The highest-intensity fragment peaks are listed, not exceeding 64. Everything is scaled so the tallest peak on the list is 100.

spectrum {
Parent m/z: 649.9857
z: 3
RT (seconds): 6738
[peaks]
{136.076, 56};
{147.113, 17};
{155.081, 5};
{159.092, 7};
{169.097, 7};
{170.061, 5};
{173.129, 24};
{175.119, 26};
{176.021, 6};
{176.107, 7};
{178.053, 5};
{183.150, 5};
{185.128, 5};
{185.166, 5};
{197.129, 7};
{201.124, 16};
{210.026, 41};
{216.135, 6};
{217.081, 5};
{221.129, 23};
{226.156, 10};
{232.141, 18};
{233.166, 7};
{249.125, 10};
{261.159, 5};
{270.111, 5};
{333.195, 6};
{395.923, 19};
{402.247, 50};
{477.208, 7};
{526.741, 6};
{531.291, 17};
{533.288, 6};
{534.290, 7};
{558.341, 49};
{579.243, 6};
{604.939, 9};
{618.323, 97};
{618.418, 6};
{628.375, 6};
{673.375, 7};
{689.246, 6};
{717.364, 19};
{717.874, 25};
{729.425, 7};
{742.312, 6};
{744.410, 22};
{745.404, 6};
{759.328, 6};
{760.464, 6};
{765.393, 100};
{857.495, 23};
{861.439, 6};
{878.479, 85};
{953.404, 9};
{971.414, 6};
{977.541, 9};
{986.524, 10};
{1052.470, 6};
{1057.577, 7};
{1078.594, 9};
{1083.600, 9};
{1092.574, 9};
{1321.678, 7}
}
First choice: FTTDNYQTVLFSEGIGR
How sure: 99%
PTMs: none; Formula: C87H130N22O29; Matched intensity: 58%; Bonds covered: 12 of 16; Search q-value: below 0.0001; Precursor neutral mass: 1946.935 Da
Fragment annotation:
- 175.119: y1
- 232.141: y2
- 402.247: y4
- 531.291: y5
- 618.323: y6
- 765.393: y7
- 878.479: y8
- 977.541: y9
- 1078.594: y10
- 249.125: b2
- 579.243: b5
- 742.312: b6
- 971.414: b8
- 953.404: b8-18
- 1052.470: b9-18
- 221.129: a2
- 173.129: internal-TV-28
- 201.124: internal-TV
- 217.081: internal-TD
- 233.166: internal-LF-28
- 261.159: internal-LF
- 136.076: imm. Y
Looks chimeric with: VKDTAITYAELADPKWK (3+, m/z 650.35): y1 147.113, y2 333.195, y4 558.341, y6 744.410, y7 857.495, y9 1057.577, y11 1321.678

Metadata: Protease for the digest: trypsin. Run on Q Exactive.